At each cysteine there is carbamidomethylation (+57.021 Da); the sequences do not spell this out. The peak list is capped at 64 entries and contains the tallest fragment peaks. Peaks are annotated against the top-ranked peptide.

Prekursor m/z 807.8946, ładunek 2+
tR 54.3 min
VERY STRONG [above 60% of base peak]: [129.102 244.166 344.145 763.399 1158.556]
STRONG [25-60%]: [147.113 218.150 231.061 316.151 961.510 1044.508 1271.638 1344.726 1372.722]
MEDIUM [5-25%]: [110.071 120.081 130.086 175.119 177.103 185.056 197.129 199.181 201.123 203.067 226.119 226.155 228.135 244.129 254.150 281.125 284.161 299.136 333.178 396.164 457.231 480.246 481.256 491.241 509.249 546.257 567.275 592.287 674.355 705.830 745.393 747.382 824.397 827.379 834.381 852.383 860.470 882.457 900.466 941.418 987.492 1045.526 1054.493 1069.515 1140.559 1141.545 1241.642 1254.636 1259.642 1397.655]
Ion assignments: 218.150 -> y2, 333.178 -> y3, 480.246 -> y4, 567.275 -> y5, 763.399 -> y7, 900.466 -> y8, 987.492 -> y9, 1044.508 -> y10, 1158.556 -> y11, 1271.638 -> y12, 231.061 -> b2, 344.145 -> b3, 457.231 -> b4, 852.383 -> b8, 201.123 -> y2-NH3, 745.393 -> y7-H2O, 882.457 -> y8-H2O, 834.381 -> b8-H2O, 203.067 -> a2, 316.151 -> a3, 197.129 -> int. PV, 228.135 -> int. LN, 244.129 -> int. DK, 284.161 -> int. PVS, 396.164 -> int. NGSH, 546.257 -> int. PVSFD, 674.355 -> int. PVSFDK, 110.071 -> imm. H, 120.081 -> imm. F
Putative peptide: DDILNGSHPVSFDKA
ID confidence: secure, 99%
Close rivals: none
Modified residues: none
Theoretical neutral mass: 1613.7686 Da
Share of listed intensity explained: 50%
Neutral mass: 1613.775 Da
Residues whose order the peaks leave open: P9-V10, K14-A15

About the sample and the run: The biological material was derived from Homo sapiens. Experimental condition: clinical group: histologically normal; time: adult; material: platelets; extract: SDS-PAGE gel protein fractionation; method: gel fractionation, LTQ Orbitrap Elite; fraction: 01. The data were collected using HCD fragmentation.